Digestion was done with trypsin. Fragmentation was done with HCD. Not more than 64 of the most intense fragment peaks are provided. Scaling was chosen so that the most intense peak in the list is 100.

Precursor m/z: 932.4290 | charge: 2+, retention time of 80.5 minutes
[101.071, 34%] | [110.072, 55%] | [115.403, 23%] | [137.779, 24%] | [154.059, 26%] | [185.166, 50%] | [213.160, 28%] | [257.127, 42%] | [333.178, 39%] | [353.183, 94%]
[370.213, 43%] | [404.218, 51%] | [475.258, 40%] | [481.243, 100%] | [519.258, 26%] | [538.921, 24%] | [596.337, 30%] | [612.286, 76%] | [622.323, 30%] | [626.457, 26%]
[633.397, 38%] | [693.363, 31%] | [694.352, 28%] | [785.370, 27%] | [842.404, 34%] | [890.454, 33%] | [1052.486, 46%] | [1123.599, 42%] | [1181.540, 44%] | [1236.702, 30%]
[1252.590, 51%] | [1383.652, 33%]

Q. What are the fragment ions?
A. y_3 +GEK (333.18) | y_4 +A (404.22) | y_5 +A (475.26) | y_6 +F (622.32) | y_7 +A (693.36) | y_10 +TEE (1052.49) | y_11 +E (1181.54) | y_12 +A (1252.59) | b_3 +[Gln->pyro-Glu]-QLQ (353.18) | b_4 +Q (481.24) | b_5 +M (612.29) | internal QQ (257.13) | internal LQQ (370.21) | imm(Q) (101.07)

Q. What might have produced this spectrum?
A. [Gln->pyro-Glu]-QLQQMAETEEAFAAGEK (confidence 99%)

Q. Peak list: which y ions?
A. y3, y4, y5, y6, y7, y10, y11 and y12.

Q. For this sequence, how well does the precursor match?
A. Error +4.2 ppm vs. calculated m/z 932.4251.

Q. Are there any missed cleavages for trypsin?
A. No, none.